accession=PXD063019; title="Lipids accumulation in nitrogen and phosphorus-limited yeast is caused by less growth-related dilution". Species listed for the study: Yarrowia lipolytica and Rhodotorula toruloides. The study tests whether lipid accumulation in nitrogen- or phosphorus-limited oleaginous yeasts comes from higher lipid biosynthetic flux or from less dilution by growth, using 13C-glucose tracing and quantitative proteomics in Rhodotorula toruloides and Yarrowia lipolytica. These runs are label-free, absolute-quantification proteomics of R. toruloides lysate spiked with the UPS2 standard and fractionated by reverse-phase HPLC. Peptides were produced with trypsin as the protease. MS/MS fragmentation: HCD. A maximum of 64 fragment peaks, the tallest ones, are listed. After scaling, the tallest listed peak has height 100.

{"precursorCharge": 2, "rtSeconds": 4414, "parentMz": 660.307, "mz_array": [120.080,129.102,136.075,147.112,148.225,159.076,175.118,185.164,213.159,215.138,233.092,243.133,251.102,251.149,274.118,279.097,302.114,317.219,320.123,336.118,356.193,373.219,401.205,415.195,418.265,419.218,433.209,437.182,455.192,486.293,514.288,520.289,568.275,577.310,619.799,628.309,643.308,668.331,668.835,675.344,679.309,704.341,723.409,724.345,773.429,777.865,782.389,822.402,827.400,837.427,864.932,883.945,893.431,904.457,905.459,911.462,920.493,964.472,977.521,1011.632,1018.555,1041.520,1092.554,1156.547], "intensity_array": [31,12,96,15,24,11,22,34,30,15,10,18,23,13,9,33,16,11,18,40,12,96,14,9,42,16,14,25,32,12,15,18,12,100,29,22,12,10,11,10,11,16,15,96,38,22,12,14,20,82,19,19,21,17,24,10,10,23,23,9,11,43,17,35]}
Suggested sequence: YDGFLM(ox)GFPTR (0.99)
Molecular formula: C61H86N14O17S
Theoretical neutral mass: 1318.6016 Da
Matched intensity: 56%
Order taken from the database: P9-T10
Interpreted peaks: 120.080: imm. F; 136.075: imm. Y; 175.118: y1; 251.102: a2; 279.097: b2; 320.123: int DGF; 336.118: b3; 356.193: y3-NH3; 373.219: y3; 419.218: y7 2+; 433.209: int DGFL; 520.289: y4; 577.310: y5; 628.309: precursor-CH4SO 2+; 679.309: b6-CH4SO; 724.345: y6; 773.429: y7-CH4SO; 837.427: y7; 920.493: y8-CH4SO; 977.521: y9-CH4SO; 1041.520: y9; 1092.554: y10-CH4SO; 1156.547: y10